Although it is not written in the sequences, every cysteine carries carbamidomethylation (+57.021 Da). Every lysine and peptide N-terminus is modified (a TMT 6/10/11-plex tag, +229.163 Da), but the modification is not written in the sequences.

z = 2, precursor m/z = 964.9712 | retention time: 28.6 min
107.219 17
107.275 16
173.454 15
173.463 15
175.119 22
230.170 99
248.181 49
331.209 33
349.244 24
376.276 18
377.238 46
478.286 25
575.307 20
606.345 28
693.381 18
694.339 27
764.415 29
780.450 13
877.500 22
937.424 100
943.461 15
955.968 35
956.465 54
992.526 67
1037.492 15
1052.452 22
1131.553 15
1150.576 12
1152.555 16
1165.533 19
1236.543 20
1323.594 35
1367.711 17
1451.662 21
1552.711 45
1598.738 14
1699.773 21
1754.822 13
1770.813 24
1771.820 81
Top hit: FTQSALDCMSVEVGR (confidence 0.99)
Molecular formula: C78[13C]4H134N21[15N]O27S2; Bonds covered: 10 of 14; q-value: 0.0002; Protein match: Dynactin subunit 1 (DCTN1, Q14203); Organism: Homo sapiens; Precursor neutral mass: 1927.928 Da
Peak assignments: 937.424 is y8+, 230.170 is intact tag, 992.526 is b7+, 956.465 is p-NH3++, 377.238 is b1+, 1552.711 is y14+, 1323.594 is y12+, 955.968 is p-H2O++, 331.209 is y3+, 764.415 is b5+, 606.345 is b3+, 478.286 is b2+, 349.244 is a1+, 877.500 is b6+, 1052.452 is y9+, 175.119 is y1+, 1451.662 is y13+, 1165.533 is y10+, 693.381 is b4+, 1152.555 is b8+, 1598.738 is b12+, 1754.822 is b14+

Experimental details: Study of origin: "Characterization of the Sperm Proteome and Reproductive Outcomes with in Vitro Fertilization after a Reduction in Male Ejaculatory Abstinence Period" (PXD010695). Species: Homo sapiens. Sample details: material: sperm from semen; clinical group: normal. Cleaved with trypsin. Precursors were fragmented using HCD; instrument: Orbitrap Fusion.